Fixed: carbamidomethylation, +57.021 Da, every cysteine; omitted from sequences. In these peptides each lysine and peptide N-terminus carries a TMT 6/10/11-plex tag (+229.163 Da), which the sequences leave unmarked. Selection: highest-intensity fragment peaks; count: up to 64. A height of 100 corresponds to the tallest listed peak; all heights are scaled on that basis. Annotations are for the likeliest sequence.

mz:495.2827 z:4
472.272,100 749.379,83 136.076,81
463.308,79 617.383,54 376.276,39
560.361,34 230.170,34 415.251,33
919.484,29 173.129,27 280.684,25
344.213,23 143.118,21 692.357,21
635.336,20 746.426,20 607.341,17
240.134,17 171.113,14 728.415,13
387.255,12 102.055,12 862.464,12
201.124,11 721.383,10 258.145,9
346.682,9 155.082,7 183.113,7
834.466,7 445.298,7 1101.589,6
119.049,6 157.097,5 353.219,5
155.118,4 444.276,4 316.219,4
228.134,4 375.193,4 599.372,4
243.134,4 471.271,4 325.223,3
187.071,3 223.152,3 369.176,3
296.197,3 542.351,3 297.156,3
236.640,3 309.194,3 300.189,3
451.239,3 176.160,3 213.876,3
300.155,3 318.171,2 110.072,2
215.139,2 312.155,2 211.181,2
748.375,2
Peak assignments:
* 376.276 = y1 +K
* 463.308 = y2 +S
* 560.361 = y3 +P
* 280.684 = y3^2
* 617.383 = y4 +G
* 309.194 = y4^2
* 746.426 = y5 +E
* 344.213 = b1 +N
* 415.251 = b2 +A
* 472.272 = b3 +G
* 635.336 = b4 +Y
* 692.357 = b5 +G
* 749.379 = b6 +G
* 862.464 = b7 +L
* 919.484 = b8 +G
* 445.298 = y2-H2O
* 223.152 = y2-H2O^2
* 542.351 = y3-H2O
* 599.372 = y4-H2O
* 300.189 = y4-H2O^2
* 728.415 = y5-H2O
* 1101.589 = b10-H2O
* 316.219 = a1
* 387.255 = a2
* 444.276 = a3
* 607.341 = a4
* 721.383 = a6
* 834.466 = a7
* 143.118 = internal GL-CO
* 155.082 = internal GP
* 171.113 = internal GL
* 173.129 = internal LS-CO
* 183.113 = internal LS-H2O
* 187.071 = internal EG
* 201.124 = internal LS
* 215.139 = internal IE-CO
* 228.134 = internal GGL
* 240.134 = internal GLS-H2O
* 243.134 = internal IE
* 258.145 = internal GLS
* 300.155 = internal IEG
* 102.055 = Imm-E
* 136.076 = Imm-Y
* 230.170 = intact tag
Likeliest peptide: NAGYGGLGLSIEGPSK
P(correct): 0.99
Not ruled out: none
Molecular formula: C82[13C]8H146N20[15N]2O27
Theoretical neutral mass: 1977.0937 Da
Share of listed intensity explained: 93%
Cleavages seen: 13 of 15
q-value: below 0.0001
Source protein: Filamin-C (Flnc, Q8VHX6)
Order not fixed by the main ion series: L9-I11

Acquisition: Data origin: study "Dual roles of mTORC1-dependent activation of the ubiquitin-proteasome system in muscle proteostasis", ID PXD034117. The sample is from Mus musculus. Sample details: material: skeletal muscle. Protease for the digest: trypsin. Instrument for these spectra: Q Exactive HF.